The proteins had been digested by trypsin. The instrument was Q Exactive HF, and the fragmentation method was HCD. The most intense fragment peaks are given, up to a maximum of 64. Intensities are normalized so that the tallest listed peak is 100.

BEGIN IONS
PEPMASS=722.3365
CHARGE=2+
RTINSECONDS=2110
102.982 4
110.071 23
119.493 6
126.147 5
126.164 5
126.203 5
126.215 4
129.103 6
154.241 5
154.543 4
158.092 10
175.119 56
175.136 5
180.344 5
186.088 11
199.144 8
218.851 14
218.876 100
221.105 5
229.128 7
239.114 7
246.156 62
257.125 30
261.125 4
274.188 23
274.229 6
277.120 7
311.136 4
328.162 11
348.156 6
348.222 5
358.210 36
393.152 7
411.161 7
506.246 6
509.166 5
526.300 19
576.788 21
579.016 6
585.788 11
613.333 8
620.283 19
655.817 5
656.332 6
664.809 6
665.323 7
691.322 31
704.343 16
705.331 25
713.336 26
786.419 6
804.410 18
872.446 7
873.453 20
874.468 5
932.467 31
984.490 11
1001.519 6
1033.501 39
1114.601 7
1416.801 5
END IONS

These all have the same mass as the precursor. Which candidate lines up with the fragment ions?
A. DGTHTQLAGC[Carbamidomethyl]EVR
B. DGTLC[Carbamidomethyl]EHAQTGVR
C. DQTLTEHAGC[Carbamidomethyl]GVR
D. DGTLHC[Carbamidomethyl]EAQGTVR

(A)
Totals of matched b and y ions: 9 for A, 3 for B, 2 for C and 3 for D.

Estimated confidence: 0.99
Annotated peaks:
| m/z | ion |
|---|---|
| 175.119 | y1 |
| 1033.501 | y9 |
| 691.322 | y6 |
| 932.467 | y8 |
| 713.336 | parent-H2O 2+ |
| 110.071 | immonium H |
| 274.188 | y2 |
| 576.788 | y10-H2O 2+ |
| 620.283 | y5 |
| 804.410 | y7 |
| 585.788 | y10 2+ |
| 158.092 | y1-NH3 |
| 393.152 | b4-H2O |
| 411.161 | b4 |
| 655.817 | y12-H2O 2+ |